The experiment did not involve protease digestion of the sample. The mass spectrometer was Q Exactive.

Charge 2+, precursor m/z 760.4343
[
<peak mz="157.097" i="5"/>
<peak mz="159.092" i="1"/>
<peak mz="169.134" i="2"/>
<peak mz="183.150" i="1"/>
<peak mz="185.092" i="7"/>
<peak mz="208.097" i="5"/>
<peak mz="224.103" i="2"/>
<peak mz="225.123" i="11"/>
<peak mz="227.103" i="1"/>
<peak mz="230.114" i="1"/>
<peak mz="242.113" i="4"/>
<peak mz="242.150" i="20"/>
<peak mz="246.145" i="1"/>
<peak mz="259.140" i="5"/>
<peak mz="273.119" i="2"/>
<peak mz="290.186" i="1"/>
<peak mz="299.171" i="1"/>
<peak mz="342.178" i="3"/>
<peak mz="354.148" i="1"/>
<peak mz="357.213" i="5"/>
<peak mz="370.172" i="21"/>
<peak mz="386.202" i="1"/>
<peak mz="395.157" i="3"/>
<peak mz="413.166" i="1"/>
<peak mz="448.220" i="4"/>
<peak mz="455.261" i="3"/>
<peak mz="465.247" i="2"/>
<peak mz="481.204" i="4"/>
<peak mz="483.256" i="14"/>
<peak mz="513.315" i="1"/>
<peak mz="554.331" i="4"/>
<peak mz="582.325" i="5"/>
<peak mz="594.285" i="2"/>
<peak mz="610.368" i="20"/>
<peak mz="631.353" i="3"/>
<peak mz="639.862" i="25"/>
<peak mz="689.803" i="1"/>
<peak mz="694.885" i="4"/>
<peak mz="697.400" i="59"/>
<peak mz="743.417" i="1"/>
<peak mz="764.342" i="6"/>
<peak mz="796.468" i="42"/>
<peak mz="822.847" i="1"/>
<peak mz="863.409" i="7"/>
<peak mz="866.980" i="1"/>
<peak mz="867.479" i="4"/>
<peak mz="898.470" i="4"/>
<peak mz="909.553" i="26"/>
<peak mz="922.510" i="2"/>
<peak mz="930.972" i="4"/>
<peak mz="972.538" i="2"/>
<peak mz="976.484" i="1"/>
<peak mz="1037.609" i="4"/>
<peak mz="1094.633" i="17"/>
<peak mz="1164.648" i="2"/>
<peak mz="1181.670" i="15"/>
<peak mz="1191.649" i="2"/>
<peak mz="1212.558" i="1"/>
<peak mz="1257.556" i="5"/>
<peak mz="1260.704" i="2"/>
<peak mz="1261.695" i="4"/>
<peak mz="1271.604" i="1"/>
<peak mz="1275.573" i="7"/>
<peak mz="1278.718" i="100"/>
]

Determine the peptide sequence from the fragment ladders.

A precursor at m/z 760.4343 with charge 2+ means a neutral mass of 1518.854 Da.

y series, reading in from the C-terminus, initial value water plus a proton (19.018):
y 357.213: +338.195 = an open gap
y 513.315: +156.102 = R
y 610.368: +97.053 = P
y 697.400: +87.032 = S
y 796.468: +99.068 = V
y 909.553: +113.085 = L/I
y 1037.609: +128.056 = Q
y 1094.633: +57.024 = G
y 1181.670: +87.037 = S
y 1278.718: +97.048 = P
What remains between the final y ion and the whole peptide (MH+)? 241.14 = tentatively L/I + Q, order unknown

The b-ion series, read from the N-terminus, with a start of 1.007 (one proton):
b2 242.150: +241.143 = tentatively L/I + Q, order unknown
b 483.256: +241.106 = an open gap
b 1260.704: +777.448 = an open gap
The gap from the last b ion to the whole peptide (MH+, less water) is 241.15, which corresponds to tentatively L/I + Q, order unknown

Given the precursor mass, the b ion at 1260.704 and the y ion at 357.213 break bonds that are 97.05 apart: P

Together the steps give [gap 241.143]PSGQLVSPRP[gap 241.15], with each open stretch written as its mass. I and L are not distinguished.

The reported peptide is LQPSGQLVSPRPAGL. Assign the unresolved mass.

241.143 Da is LQ, whose residues add up to 241.143.
241.15 Da is AGL, whose residues add up to 241.143.
The peptide's calculated mass is 1518.852 Da.

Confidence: 99%
Identified fragments: int PS-CO = 157.097; int PS = 185.092; int PSG-H2O = 224.103; b2-NH3 = 225.123; int PSG = 242.113; b2 = 242.150; int SGQ = 273.119; int GQL = 299.171; y4 = 357.213; int QPSG = 370.172; int SGQL = 386.202; a5 = 455.261; b5-H2O = 465.247; b5 = 483.256; y5 = 513.315; b11++ = 582.325; b6-NH3 = 594.285; y6 = 610.368; y13-NH3++ = 631.353; y13++ = 639.862; b14++ = 694.885; y7 = 697.400; y8 = 796.468; y9 = 909.553; y10 = 1037.609; y11 = 1094.633; y12-NH3 = 1164.648; y12 = 1181.670; b12 = 1260.704; y13-NH3 = 1261.695; y13 = 1278.718